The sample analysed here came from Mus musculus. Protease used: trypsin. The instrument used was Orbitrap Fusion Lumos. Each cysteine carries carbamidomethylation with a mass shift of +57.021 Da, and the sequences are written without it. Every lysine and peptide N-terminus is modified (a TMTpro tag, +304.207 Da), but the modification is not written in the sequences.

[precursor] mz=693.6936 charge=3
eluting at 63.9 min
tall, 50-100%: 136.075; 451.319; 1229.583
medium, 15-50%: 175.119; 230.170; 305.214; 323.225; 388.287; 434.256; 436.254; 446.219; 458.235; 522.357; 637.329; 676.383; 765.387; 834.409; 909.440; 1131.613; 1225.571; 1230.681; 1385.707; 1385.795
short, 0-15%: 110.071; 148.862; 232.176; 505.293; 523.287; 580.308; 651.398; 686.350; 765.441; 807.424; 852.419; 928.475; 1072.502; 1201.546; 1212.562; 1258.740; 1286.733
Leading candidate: MSGGQSGYELNEAK 0.99
Theoretical neutral mass: 2078.0600 Da; Mass error: -0.5 ppm; Bonds covered: 13 of 13; Protein's organism: Mus musculus
Peaks accounted for: [(451.319, "y1"), (136.075, "immonium Y"), (909.440, "b7"), (305.214, "cleaved tag"), (522.357, "y2"), (436.254, "b1"), (765.387, "b5"), (834.409, "b6-H2O"), (637.329, "b4"), (852.419, "b6"), (765.441, "y4"), (1201.546, "b9"), (523.287, "b2"), (651.398, "y3"), (580.308, "b3"), (1072.502, "b8")]